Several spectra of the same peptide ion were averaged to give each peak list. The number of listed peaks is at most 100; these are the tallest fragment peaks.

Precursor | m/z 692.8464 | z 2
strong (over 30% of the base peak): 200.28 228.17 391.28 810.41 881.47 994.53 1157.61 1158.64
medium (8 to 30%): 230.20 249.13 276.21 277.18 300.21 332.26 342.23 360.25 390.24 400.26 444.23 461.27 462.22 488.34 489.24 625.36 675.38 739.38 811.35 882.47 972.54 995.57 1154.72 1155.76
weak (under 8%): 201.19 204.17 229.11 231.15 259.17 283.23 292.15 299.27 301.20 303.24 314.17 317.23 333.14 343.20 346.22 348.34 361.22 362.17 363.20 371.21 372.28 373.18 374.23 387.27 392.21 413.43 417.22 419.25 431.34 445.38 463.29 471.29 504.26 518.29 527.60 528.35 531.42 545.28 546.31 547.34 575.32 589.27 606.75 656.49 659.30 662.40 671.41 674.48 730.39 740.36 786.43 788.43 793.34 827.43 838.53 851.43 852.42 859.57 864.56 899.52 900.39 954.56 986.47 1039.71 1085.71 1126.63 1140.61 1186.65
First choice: NIYLAANYGETR (99%)
Monoisotopic mass: 1383.6783 Da
From protein: Outer membrane porin F (ompF, P02931)
Position in protein: 246-257
Species: Escherichia coli
Order not shown by the fragments: N1-I2, G9-E10, T11-R12
Peak identities:
1157.61  y10
881.47  y8
994.53  y9
200.28  a2
228.17  b2
810.41  y7
1158.64  y10 M+1
391.28  b3
882.47  y8 M+1
739.38  y6
995.57  y9 M+1
462.22  y4
276.21  y2
625.36  y5
811.35  y7 M+1
444.23  y4-H2O
363.20  a3
504.26  b4
392.21  b3 M+1
1140.61  y10-NH3
740.36  y6 M+1
259.17  y2-NH3
387.27  y3-H2O
463.29  y4 M+1
575.32  b5

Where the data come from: Source organism: Escherichia coli. MS2 fragmentation method: HCD. Fragment masses are of low resolution, good to about 0.5 m/z.